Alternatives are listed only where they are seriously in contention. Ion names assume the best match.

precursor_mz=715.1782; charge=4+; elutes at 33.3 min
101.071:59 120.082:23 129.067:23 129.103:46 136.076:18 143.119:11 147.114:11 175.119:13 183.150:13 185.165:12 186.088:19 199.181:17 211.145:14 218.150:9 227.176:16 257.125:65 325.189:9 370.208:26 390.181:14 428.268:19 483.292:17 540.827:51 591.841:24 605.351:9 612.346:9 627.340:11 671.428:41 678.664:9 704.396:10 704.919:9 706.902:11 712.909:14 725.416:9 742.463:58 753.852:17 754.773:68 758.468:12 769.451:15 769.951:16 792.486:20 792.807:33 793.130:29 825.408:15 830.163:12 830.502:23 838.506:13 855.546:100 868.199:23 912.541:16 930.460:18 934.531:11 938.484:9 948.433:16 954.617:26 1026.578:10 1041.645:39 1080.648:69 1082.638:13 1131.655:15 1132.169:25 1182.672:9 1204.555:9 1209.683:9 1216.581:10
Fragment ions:
147.114 → y1+ +K
218.150 → y2+ +A
758.468 → y8+
855.546 → y9+ +P
428.268 → y9++
912.541 → y10+ +G
1080.648 → y12+ +PA
540.827 → y12++
1209.683 → y13+ +E
605.351 → y13++
712.909 → y15++ +SK
769.451 → y16++ +I
1026.578 → y21++
1131.655 → y23++ +PL
754.773 → y23+++
830.163 → y25+++ +LL
129.067 → b2+ +AG
257.125 → b3+ +Q
370.208 → b4+ +I
483.292 → b5+ +L
129.103 → y1-H2O+
838.506 → y9-NH3+
704.396 → y15-NH3++
101.071 → a2+
183.150 → internal-LP-CO
186.088 → internal-GQ
199.181 → internal-IL-CO
211.145 → internal-LP
227.176 → internal-IL
769.951 → y16++ iso1
830.502 → y25+++ iso1
Interpretation: AGQILLPLGKETVISKEPAGPGSVIALAK
Est. probability: 99%
PTMs: none | Calculated monoisotopic mass: 2856.6688 Da | Explained intensity: 57% | Bonds covered: 15 of 28 | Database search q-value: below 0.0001 | Source protein: Elongation factor G (C3Y92_19550, A0A4P6HPS9) | Protein positions: 345-373 | Stretches of unproven order: A1-G2, P7-L8, G9-V13, S15-K16, P18-A19, G22-L27

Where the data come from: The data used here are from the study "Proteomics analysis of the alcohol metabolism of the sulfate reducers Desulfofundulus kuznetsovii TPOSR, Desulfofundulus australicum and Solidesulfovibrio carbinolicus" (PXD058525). Experimental condition: material: cells; genotype: wild type; treatment: electron donor: methanol; dose: 20 mM; medium: sulfate basal medium with cobalt and vitamin B12; time: mid-exponential phase. Enzymatic digestion was performed using trypsin. The instrument in this experiment was Orbitrap Exploris 480; ions were fragmented by HCD.